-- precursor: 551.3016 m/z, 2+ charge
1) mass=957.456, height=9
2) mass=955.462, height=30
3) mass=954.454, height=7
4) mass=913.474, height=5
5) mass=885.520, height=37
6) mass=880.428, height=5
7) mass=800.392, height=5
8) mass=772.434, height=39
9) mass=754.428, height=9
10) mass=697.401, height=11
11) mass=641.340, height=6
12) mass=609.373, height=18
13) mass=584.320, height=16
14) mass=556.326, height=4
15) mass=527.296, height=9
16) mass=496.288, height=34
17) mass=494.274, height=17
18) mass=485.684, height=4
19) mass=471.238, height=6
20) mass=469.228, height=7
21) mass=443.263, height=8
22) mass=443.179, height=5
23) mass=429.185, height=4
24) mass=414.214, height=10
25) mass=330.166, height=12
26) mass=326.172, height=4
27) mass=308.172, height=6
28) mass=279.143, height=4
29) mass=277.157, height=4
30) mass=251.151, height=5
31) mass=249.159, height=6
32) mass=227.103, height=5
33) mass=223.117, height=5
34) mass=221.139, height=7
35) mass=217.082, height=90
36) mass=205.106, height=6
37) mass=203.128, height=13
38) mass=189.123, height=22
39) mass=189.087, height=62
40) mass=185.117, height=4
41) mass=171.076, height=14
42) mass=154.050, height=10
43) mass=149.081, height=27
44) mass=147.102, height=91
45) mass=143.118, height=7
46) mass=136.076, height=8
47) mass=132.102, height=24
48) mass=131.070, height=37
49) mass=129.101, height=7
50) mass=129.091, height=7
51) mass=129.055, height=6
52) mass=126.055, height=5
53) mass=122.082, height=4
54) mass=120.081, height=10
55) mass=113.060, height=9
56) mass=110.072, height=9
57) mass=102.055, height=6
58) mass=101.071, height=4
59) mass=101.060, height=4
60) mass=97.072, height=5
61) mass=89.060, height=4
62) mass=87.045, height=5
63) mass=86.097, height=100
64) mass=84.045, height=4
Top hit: SEIYIHGLGL
ID confidence: firm
Runners-up: none
PTMs: none; Molecular formula: C51H80N12O15; Calculated mass: 1100.5866 Da; Explained intensity: 55%; Cleavages seen: 7 of 9; Source protein: Ribonuclease P protein subunit p20 (POP7, O75817); Precursor neutral mass: 1100.589 Da; Stretches of unproven order: S1-E2, H6-G7
Marked peaks:
84.045  Imm-E-H2O
86.097  Imm-L/I
102.055  Imm-E
110.072  Imm-H
132.102  y1
136.076  Imm-Y
189.087  a2
189.123  y2
217.082  b2
249.159  int. IY-CO
251.151  int. IH
277.157  int. IY
308.172  int. IHG
330.166  b3
414.214  int. YIH
443.263  y8++
471.238  int. YIHG
496.288  y5
527.296  int. IYIH
609.373  y6
772.434  y7
800.392  b7
885.520  y8
913.474  b8

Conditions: Source species: Homo sapiens. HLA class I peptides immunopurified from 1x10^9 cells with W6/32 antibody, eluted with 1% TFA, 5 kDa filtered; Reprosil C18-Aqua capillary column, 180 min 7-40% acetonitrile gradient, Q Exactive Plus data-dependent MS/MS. Take into account that no protease digestion was applied to these peptides. Fragmented by HCD.